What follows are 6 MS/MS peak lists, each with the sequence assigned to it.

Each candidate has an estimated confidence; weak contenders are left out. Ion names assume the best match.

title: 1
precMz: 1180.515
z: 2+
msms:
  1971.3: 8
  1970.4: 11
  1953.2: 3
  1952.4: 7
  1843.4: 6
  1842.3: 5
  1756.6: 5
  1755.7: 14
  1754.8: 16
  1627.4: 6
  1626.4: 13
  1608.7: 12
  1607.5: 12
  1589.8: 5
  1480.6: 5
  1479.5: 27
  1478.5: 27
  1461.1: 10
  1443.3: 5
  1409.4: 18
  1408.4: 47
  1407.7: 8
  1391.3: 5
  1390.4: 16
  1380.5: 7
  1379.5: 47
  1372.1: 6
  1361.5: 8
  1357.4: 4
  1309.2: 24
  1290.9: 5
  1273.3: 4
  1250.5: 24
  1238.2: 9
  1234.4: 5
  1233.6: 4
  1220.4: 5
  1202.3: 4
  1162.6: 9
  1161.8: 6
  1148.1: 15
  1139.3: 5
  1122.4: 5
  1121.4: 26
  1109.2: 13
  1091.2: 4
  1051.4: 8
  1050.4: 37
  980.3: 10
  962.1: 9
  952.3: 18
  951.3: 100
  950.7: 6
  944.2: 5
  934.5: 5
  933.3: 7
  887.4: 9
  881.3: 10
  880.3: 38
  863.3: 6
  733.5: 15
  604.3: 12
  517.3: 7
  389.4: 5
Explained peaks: 389.4: y3, 517.3: y4, 604.3: y5, 733.5: y6, 880.3: y7, 951.3: y8, 1050.4: y9, 1121.4: y10, 1250.5: y11, 1379.5: y12, 1478.5: y13, 1607.5: y14, 1754.8: y15, 980.3: b9, 1109.2: b10, 1238.2: b11, 1309.2: b12, 1408.4: b13, 1626.4: b15, 1233.6: y11-NH3, 1361.5: y12-H2O, 1589.8: y14-H2O, 962.1: b9-H2O, 1091.2: b10-H2O, 1220.4: b11-H2O, 1390.4: b13-H2O, 1051.4: y9 isotope, 1122.4: y10 isotope, 1391.3: b13-H2O isotope, 1409.4: b13 isotope, 1608.7: y14 isotope, 1627.4: b15 isotope
Top candidate: SSDGEEFEVEEAVAM(+15.99)ESQTIR selected as M+1
Posterior probability: 99%
Modified residues: oxidation on M15
Cleavages seen: 13 of 20
From protein: SKP1-like protein 1 (SKP1, Q6PL11)
Residues: 14-34

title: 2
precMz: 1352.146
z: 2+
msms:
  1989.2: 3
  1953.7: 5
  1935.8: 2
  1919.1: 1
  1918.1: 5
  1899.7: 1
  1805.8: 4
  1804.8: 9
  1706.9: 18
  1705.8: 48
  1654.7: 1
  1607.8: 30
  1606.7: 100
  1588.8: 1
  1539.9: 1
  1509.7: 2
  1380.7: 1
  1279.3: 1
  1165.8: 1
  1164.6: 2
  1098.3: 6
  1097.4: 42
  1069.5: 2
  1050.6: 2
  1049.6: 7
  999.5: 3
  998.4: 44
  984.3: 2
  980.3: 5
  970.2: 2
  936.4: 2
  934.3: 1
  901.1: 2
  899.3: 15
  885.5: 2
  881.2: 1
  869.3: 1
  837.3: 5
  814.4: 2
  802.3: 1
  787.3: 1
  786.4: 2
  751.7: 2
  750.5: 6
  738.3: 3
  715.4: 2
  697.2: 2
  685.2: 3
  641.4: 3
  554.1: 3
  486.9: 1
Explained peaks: 554.1: y4, 750.5: y6, 1049.6: y9, 1164.6: y10, 1509.7: y13, 1606.7: y14, 1705.8: y15, 1804.8: y16, 1918.1: y17, 1989.2: y18, 697.2: b6-NH3, 751.7: y6 isotope, 1050.6: y9 isotope, 1607.8: y14 isotope, 1706.9: y15 isotope, 1805.8: y16 isotope, 1919.1: y17 isotope
Top candidate: C(+57.02)PVEEVALVVPETDDPTTPVMTFR selected as M+1
Posterior probability: 90%
Modified residues: carbamidomethylation on C1
Cleavages seen: 10 of 23

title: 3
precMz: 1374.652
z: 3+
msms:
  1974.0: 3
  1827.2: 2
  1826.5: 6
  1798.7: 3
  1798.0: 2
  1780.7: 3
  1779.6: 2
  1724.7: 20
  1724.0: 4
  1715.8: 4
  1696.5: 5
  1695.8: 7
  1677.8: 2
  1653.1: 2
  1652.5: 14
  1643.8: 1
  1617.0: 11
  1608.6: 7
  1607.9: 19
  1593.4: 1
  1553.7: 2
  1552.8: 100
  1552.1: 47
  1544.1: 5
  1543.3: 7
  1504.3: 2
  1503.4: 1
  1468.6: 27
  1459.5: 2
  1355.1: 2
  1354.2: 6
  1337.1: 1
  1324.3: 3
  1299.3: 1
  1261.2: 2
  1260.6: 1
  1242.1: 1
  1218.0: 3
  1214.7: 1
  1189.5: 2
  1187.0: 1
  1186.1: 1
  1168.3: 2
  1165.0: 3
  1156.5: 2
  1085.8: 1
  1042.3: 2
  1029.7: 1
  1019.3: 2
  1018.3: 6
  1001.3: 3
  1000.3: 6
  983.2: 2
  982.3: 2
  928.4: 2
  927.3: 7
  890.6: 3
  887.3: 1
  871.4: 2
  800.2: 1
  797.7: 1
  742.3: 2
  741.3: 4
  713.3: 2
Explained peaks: 741.3: y7, 927.3: y9, 1042.3: y10, 1189.5: y11, 1779.6: y16, 1165.0: y21++, 1468.6: y27++, 1552.1: y29++, 1617.0: y30++, 1652.5: y31++, 1695.8: y32++, 1724.7: y33++, 1826.5: y35++, 1218.0: y35+++, 1018.3: b11, 1974.0: b39++, 1354.2: y25-H2O++, 1543.3: y29-H2O++, 1607.9: y30-H2O++, 871.4: b10-H2O, 1000.3: b11-H2O, 742.3: y7 isotope, 928.4: y9 isotope, 1001.3: b11-H2O isotope, 1019.3: b11 isotope
Top candidate: LLDGAGFGSAEPAPLPAEVSALYDSVFEQFDADHSGAVDR selected as M+1
Posterior probability: 99%
Modified residues: none
Cleavages seen: 14 of 39

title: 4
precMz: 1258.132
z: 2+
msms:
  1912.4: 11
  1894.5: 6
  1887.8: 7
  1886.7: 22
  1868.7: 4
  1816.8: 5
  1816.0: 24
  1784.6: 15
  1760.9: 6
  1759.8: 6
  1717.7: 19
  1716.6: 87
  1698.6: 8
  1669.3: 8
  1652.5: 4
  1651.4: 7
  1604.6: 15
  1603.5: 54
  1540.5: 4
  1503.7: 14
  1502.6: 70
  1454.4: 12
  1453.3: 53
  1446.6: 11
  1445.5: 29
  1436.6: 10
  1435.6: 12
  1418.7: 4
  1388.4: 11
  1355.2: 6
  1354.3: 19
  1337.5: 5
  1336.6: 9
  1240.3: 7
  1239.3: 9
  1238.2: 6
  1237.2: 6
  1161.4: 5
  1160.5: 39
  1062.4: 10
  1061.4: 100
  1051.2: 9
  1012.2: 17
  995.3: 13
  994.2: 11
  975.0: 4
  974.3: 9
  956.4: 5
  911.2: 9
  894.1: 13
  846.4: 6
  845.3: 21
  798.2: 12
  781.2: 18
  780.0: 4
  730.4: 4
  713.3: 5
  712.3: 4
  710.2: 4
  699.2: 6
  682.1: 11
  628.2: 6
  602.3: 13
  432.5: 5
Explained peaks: 602.3: y6, 730.4: y7, 845.3: y8, 974.3: y9, 1061.4: y10, 1160.5: y11, 1388.4: y13, 1445.5: y14, 1502.6: y15, 1603.5: y16, 1716.6: y17, 1816.0: y18, 1886.7: y19, 628.2: b6, 699.2: b7, 798.2: b8, 911.2: b9, 1012.2: b10, 1354.3: b14, 1453.3: b15, 1540.5: b16, 1784.6: b18, 712.3: y7-H2O, 713.3: y7-NH3, 956.4: y9-H2O, 1698.6: y17-H2O, 1868.7: y19-H2O, 682.1: b7-NH3, 781.2: b8-NH3, 894.1: b9-NH3, 994.2: b10-H2O, 995.3: b10-NH3, 1336.6: b14-H2O, 1435.6: b15-H2O, 1894.5: b19-H2O, 1051.2: b11-H2O or y21++, 846.4: y8 isotope, 1062.4: y10 isotope, 1161.4: y11 isotope, 1355.2: b14 isotope, 1446.6: y14 isotope, 1454.4: b15 isotope, 1503.7: y15 isotope, 1604.6: y16 isotope, 1717.7: y17 isotope, 1816.8: y18 isotope, 1887.8: y19 isotope
Top candidate: ANLDDVAVLTGGEVVSEDQGLDLGK selected as M+1
Posterior probability: 99%
Modified residues: none
Cleavages seen: 13 of 24
From protein: Chaperonin (Os05g0540300, A0A0P0WQG6)
Residues: 324-348

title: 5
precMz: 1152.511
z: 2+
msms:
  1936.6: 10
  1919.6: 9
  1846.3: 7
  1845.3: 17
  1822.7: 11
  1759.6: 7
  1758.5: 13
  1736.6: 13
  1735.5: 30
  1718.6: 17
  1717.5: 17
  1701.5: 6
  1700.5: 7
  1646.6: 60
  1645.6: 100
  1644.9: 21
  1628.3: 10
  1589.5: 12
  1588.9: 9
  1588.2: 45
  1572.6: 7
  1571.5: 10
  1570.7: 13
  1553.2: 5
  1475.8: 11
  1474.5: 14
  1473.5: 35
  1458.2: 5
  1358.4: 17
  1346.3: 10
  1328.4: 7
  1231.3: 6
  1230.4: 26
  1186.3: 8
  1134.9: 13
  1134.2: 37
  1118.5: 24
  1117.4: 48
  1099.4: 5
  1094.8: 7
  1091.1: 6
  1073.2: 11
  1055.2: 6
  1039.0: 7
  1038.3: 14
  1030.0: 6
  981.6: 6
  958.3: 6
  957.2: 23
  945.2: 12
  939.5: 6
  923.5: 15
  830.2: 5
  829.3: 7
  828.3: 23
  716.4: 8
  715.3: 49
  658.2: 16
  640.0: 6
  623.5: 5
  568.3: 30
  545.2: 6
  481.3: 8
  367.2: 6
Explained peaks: 367.2: y3, 481.3: y4, 568.3: y5, 828.3: y7, 957.2: y8, 1117.4: y9, 1230.4: y10, 1358.4: y11, 1473.5: y12, 1645.6: y14, 1758.5: y15, 1845.3: y16, 923.5: y16++, 1038.3: y18++, 1094.8: y19++, 545.2: b5, 658.2: b6, 945.2: b9, 1073.2: b10, 1186.3: b11, 1346.3: b12, 1735.5: b15, 1822.7: b16, 1936.6: b17, 1099.4: y9-H2O, 640.0: b6-H2O, 1055.2: b10-H2O, 1328.4: b12-H2O, 1458.2: b13-NH3, 1717.5: b15-H2O, 1919.6: b17-NH3, 715.3: y6 or b7, 1588.2: y13 or b14, 829.3: y7 isotope, 958.3: y8 isotope, 1118.5: y9 isotope, 1231.3: y10 isotope, 1474.5: y12 isotope, 1646.6: y14 isotope, 1736.6: b15 isotope, 1759.6: y15 isotope, 1846.3: y16 isotope
Top candidate: NLDDSIGDDQLC(+57.02)ELFSNYGK selected as M+1
Posterior probability: 99%
Modified residues: carbamidomethylation on C12
Cleavages seen: 14 of 19

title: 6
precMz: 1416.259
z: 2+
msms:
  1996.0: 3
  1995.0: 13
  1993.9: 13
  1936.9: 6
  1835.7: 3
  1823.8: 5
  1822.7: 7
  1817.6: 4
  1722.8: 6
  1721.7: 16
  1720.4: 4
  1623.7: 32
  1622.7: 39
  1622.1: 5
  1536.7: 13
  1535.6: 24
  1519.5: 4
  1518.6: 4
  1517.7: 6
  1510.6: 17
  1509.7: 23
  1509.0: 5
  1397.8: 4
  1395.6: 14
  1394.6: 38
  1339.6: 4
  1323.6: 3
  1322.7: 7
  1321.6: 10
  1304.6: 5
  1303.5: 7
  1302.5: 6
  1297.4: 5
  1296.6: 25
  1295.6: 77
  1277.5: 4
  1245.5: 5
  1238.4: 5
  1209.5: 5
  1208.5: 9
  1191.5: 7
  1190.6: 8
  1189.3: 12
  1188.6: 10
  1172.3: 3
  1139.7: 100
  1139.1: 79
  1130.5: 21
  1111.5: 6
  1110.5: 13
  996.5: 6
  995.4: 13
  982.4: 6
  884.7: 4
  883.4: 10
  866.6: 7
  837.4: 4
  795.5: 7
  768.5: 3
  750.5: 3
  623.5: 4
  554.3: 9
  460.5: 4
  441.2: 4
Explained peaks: 795.5: y7, 995.4: y9, 1110.5: y10, 1238.4: y11, 1295.6: y12, 1394.6: y13, 1509.7: y14, 1622.7: y15, 1721.7: y16, 1822.7: y17, 1993.9: y19, 1139.1: y22++, 1188.6: y23++, 1302.5: y25++, 554.3: b5, 750.5: b7, 837.4: b8, 1208.5: b12, 1321.6: b13, 1535.6: b15, 1277.5: y12-H2O, 1190.6: b12-H2O, 1303.5: b13-H2O, 1517.7: b15-H2O, 1130.5: y22-H2O++ or y22-NH3++, 996.5: y9 isotope, 1111.5: y10 isotope, 1209.5: b12 isotope, 1296.6: y12 isotope, 1322.7: b13 isotope, 1395.6: y13 isotope, 1510.6: y14 isotope, 1518.6: b15-H2O isotope, 1536.7: b15 isotope, 1623.7: y15 isotope, 1722.8: y16 isotope, 1823.8: y17 isotope, 1995.0: y19 isotope
Top candidate: LLDLVPVSGNTVLDVGQDEATAYSLLK selected as M+1
Posterior probability: 99%
Modified residues: none
Cleavages seen: 15 of 26
From protein: Acetyl-CoA carboxylase 2 (ACC2, B9FK36)
Residues: 1456-1482

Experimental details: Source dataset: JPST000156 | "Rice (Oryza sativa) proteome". The analysed material came from Oryza sativa. The proteins were cleaved with trypsin. These spectra were measured on LTQ Orbitrap. MS2 resolution: low (0.5 m/z tolerance).